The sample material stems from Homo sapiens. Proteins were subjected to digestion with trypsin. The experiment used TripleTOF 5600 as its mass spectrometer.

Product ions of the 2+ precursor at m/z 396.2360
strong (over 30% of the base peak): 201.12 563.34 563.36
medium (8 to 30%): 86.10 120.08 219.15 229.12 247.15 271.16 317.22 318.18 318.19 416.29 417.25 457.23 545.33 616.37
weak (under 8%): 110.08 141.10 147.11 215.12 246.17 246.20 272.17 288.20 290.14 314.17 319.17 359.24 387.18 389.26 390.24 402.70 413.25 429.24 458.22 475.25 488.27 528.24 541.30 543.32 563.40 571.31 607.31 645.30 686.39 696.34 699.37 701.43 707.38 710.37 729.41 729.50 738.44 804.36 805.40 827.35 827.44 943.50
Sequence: DIFVAVK
ID confidence: leaning
Neutral mass: 790.457 Da
Fragment annotation:
a2 201.12
y5 563.36
b2 229.12
y3 317.22
y4 416.29
immonium F 120.08
immonium L/I 86.10
b4 475.25